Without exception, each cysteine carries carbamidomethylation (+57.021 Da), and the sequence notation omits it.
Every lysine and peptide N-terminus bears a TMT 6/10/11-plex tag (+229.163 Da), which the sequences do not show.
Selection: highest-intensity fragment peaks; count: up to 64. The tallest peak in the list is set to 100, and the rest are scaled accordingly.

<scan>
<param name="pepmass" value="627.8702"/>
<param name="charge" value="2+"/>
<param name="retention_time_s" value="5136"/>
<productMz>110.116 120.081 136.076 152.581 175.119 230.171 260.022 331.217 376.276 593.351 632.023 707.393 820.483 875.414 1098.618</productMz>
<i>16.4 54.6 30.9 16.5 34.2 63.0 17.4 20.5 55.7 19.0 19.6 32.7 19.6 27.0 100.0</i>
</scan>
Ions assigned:
| m/z | ion |
|---|---|
| 175.119 | y1 +R |
| 331.217 | b1 +T |
| 593.351 | b3 +VY |
| 707.393 | b4 +N |
| 820.483 | b5 +L |
| 120.081 | immonium F |
| 136.076 | immonium Y |
| 230.171 | tag ion |
Sequences that fit:
1. TVYNLLFR, probability 99%
Modified residues: only the fixed ones
Chemical formula: C57[13C]4H96N13[15N]O14
Calculated mass: 1253.7335 Da
Matched intensity: 52%
Cleavages seen: 5 of 7
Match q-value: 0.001
Protein: Complex III subunit 9 (uqcr10, A0A0G2L2Q2)
Location: 6-13
Taxon: Danio rerio
Stretches of unproven order: V2-Y3, L6-F7

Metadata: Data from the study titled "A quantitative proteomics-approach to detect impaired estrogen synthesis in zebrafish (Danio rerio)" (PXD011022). Taxonomy: Danio rerio. Proteins were cut into peptides with trypsin. Which instrument? Q Exactive.